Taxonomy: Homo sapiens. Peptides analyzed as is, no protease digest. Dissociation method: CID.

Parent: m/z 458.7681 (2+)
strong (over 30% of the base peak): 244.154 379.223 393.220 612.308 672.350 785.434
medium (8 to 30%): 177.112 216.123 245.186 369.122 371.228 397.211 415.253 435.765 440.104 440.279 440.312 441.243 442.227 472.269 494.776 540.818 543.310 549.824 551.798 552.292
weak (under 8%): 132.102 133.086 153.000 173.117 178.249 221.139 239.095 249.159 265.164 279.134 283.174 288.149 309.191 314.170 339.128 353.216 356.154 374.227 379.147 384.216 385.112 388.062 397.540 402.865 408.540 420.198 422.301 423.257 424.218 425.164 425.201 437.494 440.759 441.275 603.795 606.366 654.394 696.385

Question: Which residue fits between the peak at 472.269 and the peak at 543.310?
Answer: The spacing comes out at 71.041. That corresponds to alanine (A), residue mass 71.037.

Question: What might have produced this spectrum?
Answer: MRALAELL (0.98)

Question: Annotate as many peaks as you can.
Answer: 785.43 (b7), 393.22 (b7²⁺), 672.35 (b6), 245.19 (y2), 472.27 (b4), 543.31 (b5), 384.22 (b7-H2O²⁺), 314.17 (int(LAE)), 132.10 (y1), 374.23 (y3), 288.15 (b2)

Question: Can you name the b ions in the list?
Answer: b2, b4, b5, b6 and b7.

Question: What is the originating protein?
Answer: Nck-associated protein 1-like (NCKAP1L, P55160), residues 837 to 844.

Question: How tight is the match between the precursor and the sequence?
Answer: Compared with the calculated m/z (458.7679), the error amounts to +0.5 ppm.

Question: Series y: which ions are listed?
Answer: y1, y2 and y3.